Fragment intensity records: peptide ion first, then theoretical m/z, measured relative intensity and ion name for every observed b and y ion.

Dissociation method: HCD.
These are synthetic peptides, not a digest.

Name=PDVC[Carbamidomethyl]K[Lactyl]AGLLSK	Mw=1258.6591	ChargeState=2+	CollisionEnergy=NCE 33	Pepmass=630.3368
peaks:
1) mass 147.113; abundance 100; annotation y1
2) mass 213.087; abundance 10; annotation b2
3) mass 234.145; abundance 23; annotation y2
4) mass 312.155; abundance 13; annotation b3
5) mass 347.229; abundance 15; annotation y3
6) mass 400.684; abundance 13; annotation b7^2
7) mass 460.313; abundance 7; annotation y4
8) mass 517.334; abundance 7; annotation y5
9) mass 581.810; abundance 9; annotation y10^2

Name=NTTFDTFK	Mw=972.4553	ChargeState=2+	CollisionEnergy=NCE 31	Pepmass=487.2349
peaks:
1) mass 147.113; abundance 74; annotation y1
2) mass 216.098; abundance 49; annotation b2
3) mass 294.181; abundance 39; annotation y2
4) mass 317.146; abundance 4; annotation b3
5) mass 329.166; abundance 7; annotation y5^2
6) mass 379.690; abundance 1; annotation y6^2
7) mass 395.229; abundance 48; annotation y3
8) mass 510.256; abundance 44; annotation y4
9) mass 657.324; abundance 99; annotation y5
10) mass 758.372; abundance 100; annotation y6
11) mass 827.357; abundance 1; annotation b7
12) mass 859.420; abundance 18; annotation y7

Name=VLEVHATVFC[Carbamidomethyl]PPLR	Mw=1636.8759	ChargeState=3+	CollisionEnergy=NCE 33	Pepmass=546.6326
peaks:
1) mass 175.119; abundance 15; annotation y1
2) mass 213.160; abundance 11; annotation b2
3) mass 241.658; abundance 11; annotation y4^2
4) mass 288.203; abundance 3; annotation y2
5) mass 289.668; abundance 1; annotation b5^2
6) mass 321.673; abundance 4; annotation y5^2
7) mass 325.187; abundance 1; annotation b6^2
8) mass 342.202; abundance 3; annotation b3
9) mass 375.711; abundance 2; annotation b7^2
10) mass 385.256; abundance 17; annotation y3
11) mass 441.271; abundance 2; annotation b4
12) mass 482.309; abundance 100; annotation y4
13) mass 578.330; abundance 5; annotation b5
14) mass 599.313; abundance 12; annotation y10^2
15) mass 642.339; abundance 26; annotation y5
16) mass 648.848; abundance 2; annotation y11^2
17) mass 649.367; abundance 11; annotation b6
18) mass 713.369; abundance 3; annotation y12^2
19) mass 732.389; abundance 13; annotation b13^2
20) mass 750.414; abundance 16; annotation b7
21) mass 769.911; abundance 5; annotation y13^2
22) mass 789.408; abundance 26; annotation y6
23) mass 849.483; abundance 13; annotation b8
24) mass 888.476; abundance 12; annotation y7
25) mass 989.524; abundance 25; annotation y8
26) mass 996.551; abundance 7; annotation b9
27) mass 1060.561; abundance 24; annotation y9
28) mass 1197.620; abundance 5; annotation y10

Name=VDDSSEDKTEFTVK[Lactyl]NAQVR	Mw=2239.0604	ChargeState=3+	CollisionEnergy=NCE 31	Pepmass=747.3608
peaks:
1) mass 175.119; abundance 35; annotation y1
2) mass 215.103; abundance 43; annotation b2
3) mass 274.187; abundance 10; annotation y2
4) mass 330.130; abundance 26; annotation b3
5) mass 394.225; abundance 20; annotation y6^2
6) mass 402.246; abundance 17; annotation y3
7) mass 417.162; abundance 7; annotation b4
8) mass 438.683; abundance 1; annotation b8^2
9) mass 443.759; abundance 6; annotation y7^2
10) mass 473.283; abundance 32; annotation y4
11) mass 494.283; abundance 2; annotation y8^2
12) mass 553.728; abundance 1; annotation b10^2
13) mass 587.326; abundance 100; annotation y5
14) mass 627.262; abundance 7; annotation b11^2
15) mass 633.236; abundance 2; annotation b6
16) mass 677.786; abundance 4; annotation b12^2
17) mass 727.320; abundance 1; annotation b13^2
18) mass 746.910; abundance 1; annotation y12^2
19) mass 787.442; abundance 96; annotation y6
20) mass 804.423; abundance 7; annotation y13^2
21) mass 827.378; abundance 1; annotation b14^2
22) mass 868.944; abundance 6; annotation y14^2
23) mass 876.358; abundance 4; annotation b8
24) mass 886.510; abundance 39; annotation y7
25) mass 912.460; abundance 8; annotation y15^2
26) mass 919.918; abundance 3; annotation b16^2
27) mass 955.976; abundance 10; annotation y16^2
28) mass 977.406; abundance 10; annotation b9
29) mass 987.558; abundance 36; annotation y8
30) mass 1013.490; abundance 14; annotation y17^2
31) mass 1033.482; abundance 1; annotation b18^2
32) mass 1071.003; abundance 16; annotation y18^2
33) mass 1106.448; abundance 12; annotation b10
34) mass 1134.627; abundance 15; annotation y9
35) mass 1253.517; abundance 5; annotation b11
36) mass 1263.669; abundance 7; annotation y10
37) mass 1354.564; abundance 3; annotation b12
38) mass 1364.717; abundance 10; annotation y11
39) mass 1453.633; abundance 4; annotation b13
40) mass 1492.812; abundance 1; annotation y12
41) mass 1653.749; abundance 1; annotation b14

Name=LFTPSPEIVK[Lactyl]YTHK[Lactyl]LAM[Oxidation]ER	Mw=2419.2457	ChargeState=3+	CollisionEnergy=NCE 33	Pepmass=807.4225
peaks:
1) mass 175.119; abundance 33; annotation y1
2) mass 261.160; abundance 98; annotation b2
3) mass 304.162; abundance 10; annotation y2
4) mass 362.207; abundance 28; annotation b3
5) mass 451.197; abundance 3; annotation y3
6) mass 486.750; abundance 9; annotation y7^2
7) mass 522.234; abundance 16; annotation y4
8) mass 537.274; abundance 6; annotation y8^2
9) mass 618.806; abundance 4; annotation y9^2
10) mass 635.318; abundance 20; annotation y5
11) mass 718.864; abundance 19; annotation y10^2
12) mass 768.398; abundance 31; annotation y11^2
13) mass 772.388; abundance 4; annotation b7
14) mass 793.417; abundance 68; annotation b13^2
15) mass 824.940; abundance 26; annotation y12^2
16) mass 835.434; abundance 24; annotation y6
17) mass 885.472; abundance 3; annotation b8
18) mass 889.461; abundance 13; annotation y13^2
19) mass 937.988; abundance 100; annotation y14^2
20) mass 950.017; abundance 22; annotation b15^2
21) mass 972.493; abundance 27; annotation y7
22) mass 981.504; abundance 40; annotation y15^2
23) mass 1030.030; abundance 51; annotation y16^2
24) mass 1073.541; abundance 28; annotation y8
25) mass 1080.554; abundance 19; annotation y17^2
26) mass 1236.604; abundance 36; annotation y9
27) mass 1436.720; abundance 28; annotation y10
28) mass 1535.789; abundance 16; annotation y11
29) mass 1648.873; abundance 3; annotation y12

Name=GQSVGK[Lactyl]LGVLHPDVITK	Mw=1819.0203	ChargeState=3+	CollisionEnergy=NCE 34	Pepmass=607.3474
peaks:
1) mass 147.113; abundance 37; annotation y1
2) mass 186.087; abundance 67; annotation b2
3) mass 248.160; abundance 53; annotation y2
4) mass 273.119; abundance 32; annotation b3
5) mass 361.245; abundance 12; annotation y3
6) mass 460.313; abundance 14; annotation y4
7) mass 539.816; abundance 13; annotation y10^2
8) mass 596.358; abundance 26; annotation y11^2
9) mass 672.393; abundance 100; annotation y6
10) mass 724.927; abundance 21; annotation y13^2
11) mass 774.461; abundance 9; annotation y14^2
12) mass 809.452; abundance 32; annotation y7
13) mass 817.977; abundance 17; annotation y15^2
14) mass 922.536; abundance 29; annotation y8
15) mass 1078.625; abundance 63; annotation y10
16) mass 1191.710; abundance 46; annotation y11

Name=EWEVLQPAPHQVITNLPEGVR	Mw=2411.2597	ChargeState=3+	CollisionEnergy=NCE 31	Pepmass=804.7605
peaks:
1) mass 166.108; abundance 1; annotation y3^2
2) mass 175.119; abundance 37; annotation y1
3) mass 274.187; abundance 1; annotation y2
4) mass 316.129; abundance 35; annotation b2
5) mass 331.209; abundance 15; annotation y3
6) mass 445.172; abundance 34; annotation b3
7) mass 460.251; abundance 4; annotation y4
8) mass 544.240; abundance 9; annotation b4
9) mass 549.319; abundance 2; annotation y10^2
10) mass 557.304; abundance 32; annotation y5
11) mass 594.296; abundance 1; annotation b10^2
12) mass 657.324; abundance 5; annotation b5
13) mass 670.388; abundance 5; annotation y6
14) mass 681.878; abundance 12; annotation y12^2
15) mass 730.404; abundance 81; annotation y13^2
16) mass 765.923; abundance 1; annotation y14^2
17) mass 784.431; abundance 12; annotation y7
18) mass 785.383; abundance 1; annotation b6
19) mass 814.449; abundance 100; annotation y15^2
20) mass 882.436; abundance 2; annotation b7
21) mass 885.479; abundance 14; annotation y8
22) mass 935.021; abundance 10; annotation y17^2
23) mass 984.555; abundance 17; annotation y18^2
24) mass 998.563; abundance 24; annotation y9
25) mass 1049.076; abundance 14; annotation y19^2
26) mass 1097.631; abundance 18; annotation y10
27) mass 1225.690; abundance 14; annotation y11
28) mass 1362.749; abundance 3; annotation y12
29) mass 1459.802; abundance 15; annotation y13
30) mass 1530.839; abundance 1; annotation y14
31) mass 1627.891; abundance 7; annotation y15
32) mass 1755.950; abundance 1; annotation y16

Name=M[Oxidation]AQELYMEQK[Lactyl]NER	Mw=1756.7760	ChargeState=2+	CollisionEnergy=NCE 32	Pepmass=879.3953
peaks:
1) mass 175.119; abundance 52; annotation y1
2) mass 219.080; abundance 32; annotation b2
3) mass 304.162; abundance 3; annotation y2
4) mass 347.138; abundance 53; annotation b3
5) mass 418.204; abundance 25; annotation y3
6) mass 476.181; abundance 35; annotation b4
7) mass 589.265; abundance 14; annotation b5
8) mass 618.321; abundance 18; annotation y4
9) mass 706.330; abundance 3; annotation y10^2
10) mass 727.818; abundance 2; annotation b11^2
11) mass 746.379; abundance 34; annotation y5
12) mass 752.328; abundance 9; annotation b6
13) mass 770.359; abundance 2; annotation y11^2
14) mass 875.422; abundance 58; annotation y6
15) mass 1006.462; abundance 87; annotation y7
16) mass 1169.526; abundance 100; annotation y8
17) mass 1282.610; abundance 34; annotation y9
18) mass 1411.652; abundance 34; annotation y10
19) mass 1539.711; abundance 5; annotation y11

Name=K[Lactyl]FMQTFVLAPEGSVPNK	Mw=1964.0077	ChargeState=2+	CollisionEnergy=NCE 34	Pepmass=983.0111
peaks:
1) mass 147.113; abundance 7; annotation y1
2) mass 261.156; abundance 10; annotation y2
3) mass 348.192; abundance 63; annotation b2
4) mass 358.208; abundance 100; annotation y3
5) mass 457.277; abundance 10; annotation y4
6) mass 479.232; abundance 37; annotation b3
7) mass 544.309; abundance 5; annotation y5
8) mass 601.330; abundance 15; annotation y6
9) mass 607.291; abundance 10; annotation b4
10) mass 708.339; abundance 6; annotation b5
11) mass 730.373; abundance 4; annotation y7
12) mass 809.419; abundance 6; annotation y15^2
13) mass 827.426; abundance 82; annotation y8
14) mass 855.407; abundance 3; annotation b6
15) mass 898.463; abundance 38; annotation y9
16) mass 1011.547; abundance 28; annotation y10
17) mass 1110.615; abundance 18; annotation y11
18) mass 1257.684; abundance 17; annotation y12
19) mass 1358.731; abundance 15; annotation y13
20) mass 1486.790; abundance 4; annotation y14
21) mass 1617.830; abundance 5; annotation y15